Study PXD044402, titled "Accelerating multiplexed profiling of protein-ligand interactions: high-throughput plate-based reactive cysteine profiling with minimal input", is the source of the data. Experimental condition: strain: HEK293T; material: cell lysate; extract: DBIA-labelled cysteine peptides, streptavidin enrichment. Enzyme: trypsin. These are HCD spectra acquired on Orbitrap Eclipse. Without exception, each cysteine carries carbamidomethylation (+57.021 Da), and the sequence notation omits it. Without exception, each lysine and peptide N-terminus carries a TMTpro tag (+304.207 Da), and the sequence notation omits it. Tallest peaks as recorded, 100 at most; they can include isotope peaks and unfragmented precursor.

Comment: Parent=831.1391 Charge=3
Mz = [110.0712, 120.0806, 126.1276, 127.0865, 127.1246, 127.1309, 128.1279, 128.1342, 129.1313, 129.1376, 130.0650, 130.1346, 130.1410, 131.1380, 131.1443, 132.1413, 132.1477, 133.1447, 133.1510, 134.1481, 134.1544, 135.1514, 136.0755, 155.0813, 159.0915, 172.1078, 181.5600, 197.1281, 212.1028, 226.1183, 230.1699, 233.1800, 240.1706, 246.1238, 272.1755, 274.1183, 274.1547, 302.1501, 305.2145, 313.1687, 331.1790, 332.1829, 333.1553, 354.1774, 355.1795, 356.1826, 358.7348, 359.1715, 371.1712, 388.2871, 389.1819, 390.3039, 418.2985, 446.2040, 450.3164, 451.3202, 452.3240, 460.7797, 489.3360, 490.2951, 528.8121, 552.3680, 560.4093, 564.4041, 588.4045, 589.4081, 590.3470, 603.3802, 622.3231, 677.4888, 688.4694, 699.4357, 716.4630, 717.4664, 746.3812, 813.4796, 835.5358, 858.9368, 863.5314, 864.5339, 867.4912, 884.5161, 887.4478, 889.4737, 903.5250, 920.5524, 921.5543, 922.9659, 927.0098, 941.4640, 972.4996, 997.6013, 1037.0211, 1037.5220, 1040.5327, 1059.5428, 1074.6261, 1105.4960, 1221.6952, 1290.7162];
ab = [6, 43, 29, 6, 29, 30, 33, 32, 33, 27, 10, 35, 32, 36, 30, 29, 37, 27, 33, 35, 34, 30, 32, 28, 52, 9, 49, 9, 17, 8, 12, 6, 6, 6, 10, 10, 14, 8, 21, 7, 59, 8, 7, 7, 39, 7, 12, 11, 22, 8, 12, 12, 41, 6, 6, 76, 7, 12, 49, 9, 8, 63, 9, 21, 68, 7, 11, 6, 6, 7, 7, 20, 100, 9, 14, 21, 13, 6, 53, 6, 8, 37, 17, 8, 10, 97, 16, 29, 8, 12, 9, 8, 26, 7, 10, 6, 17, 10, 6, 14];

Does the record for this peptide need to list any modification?
None.

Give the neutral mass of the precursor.
The value is 2490.395 Da, the product of (m/z − 1.00728) and 3.

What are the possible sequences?
IAVQFGPGFSWIANFTK, high

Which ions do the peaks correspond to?
y1 (451.3202); y2 (552.3680); y3 (699.4357); y4 (813.4796); y5 (884.5161); y6 (997.6013); b1 (418.2985); b2 (489.3360); b3 (588.4045); b4 (716.4630); b5 (863.5314); b6 (920.5524); b8 (1074.6261); b9 (1221.6952); y5-NH3 (867.4912); y6-H2O++ (490.2951); b6-NH3 (903.5250); b10-H2O (1290.7162); a1 (390.3039); a3 (560.4093); a4 (688.4694); a5 (835.5358); GP-CO internal (127.0865); GP internal (155.0813); GPG internal (212.1028); SW-CO internal (246.1238); SW internal (274.1183); FGP internal (302.1501); QFG internal (333.1553); FGPG internal (359.1715); PGFS internal (389.1819); imm. F (120.0806); imm. W (159.0915); tag ion (305.2145); reporter (126.1276); reporter (127.1246); reporter (127.1309); reporter (128.1279); reporter (128.1342); reporter (129.1313); reporter (129.1376); reporter (130.1346); reporter (130.1410); reporter (131.1380); reporter (131.1443); reporter (132.1413); reporter (132.1477); reporter (133.1447); reporter (133.1510); reporter (134.1481); reporter (134.1544); reporter (135.1514); y1 iso1 (452.3240); b3 iso1 (589.4081); b4 iso1 (717.4664); b5 iso1 (864.5339); b6 iso1 (921.5543)

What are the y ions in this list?
y1, y2, y3, y4, y5 and y6.

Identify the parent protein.
Lysosome-associated membrane glycoprotein 2 (LAMP2, P13473), residues 88 to 104.